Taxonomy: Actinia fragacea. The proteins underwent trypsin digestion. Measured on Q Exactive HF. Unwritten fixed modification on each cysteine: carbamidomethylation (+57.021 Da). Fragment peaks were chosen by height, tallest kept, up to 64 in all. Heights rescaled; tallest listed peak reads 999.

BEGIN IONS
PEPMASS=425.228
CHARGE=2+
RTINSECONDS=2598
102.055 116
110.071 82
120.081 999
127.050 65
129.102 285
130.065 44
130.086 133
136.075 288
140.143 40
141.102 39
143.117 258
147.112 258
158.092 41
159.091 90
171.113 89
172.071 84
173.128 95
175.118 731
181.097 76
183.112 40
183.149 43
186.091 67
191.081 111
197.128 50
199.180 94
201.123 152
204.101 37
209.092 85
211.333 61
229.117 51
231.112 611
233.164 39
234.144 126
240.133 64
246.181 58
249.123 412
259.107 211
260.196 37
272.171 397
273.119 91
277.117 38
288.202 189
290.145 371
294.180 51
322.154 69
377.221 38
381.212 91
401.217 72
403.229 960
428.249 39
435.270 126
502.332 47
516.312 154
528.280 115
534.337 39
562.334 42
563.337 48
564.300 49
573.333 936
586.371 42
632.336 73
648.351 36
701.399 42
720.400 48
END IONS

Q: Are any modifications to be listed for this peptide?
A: The answer is no.

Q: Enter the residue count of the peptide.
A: Residues: 7.

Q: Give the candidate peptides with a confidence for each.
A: {"EFGLIDR": "confident, 99%"}

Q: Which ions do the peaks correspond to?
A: y1 = 175.118 | y2 = 290.145 | y3 = 403.229 | y4 = 516.312 | y5 = 573.333 | y6 = 720.400 | b2 = 277.117 | y1-NH3 = 158.092 | y2-NH3 = 273.119 | b2-H2O = 259.107 | a1 = 102.055 | a2 = 249.123 | internal-GL-CO = 143.117 | internal-GL = 171.113 | internal-ID-CO = 201.123 | internal-ID = 229.117 | Imm-F = 120.081

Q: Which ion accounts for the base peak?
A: The peak at m/z 120.081 belongs to Imm-F, i.e. the immonium ion of phenylalanine.

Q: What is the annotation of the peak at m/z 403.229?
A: For m/z 403.229, the assignment is y3: the last 3 residues (IDR), charge 1+.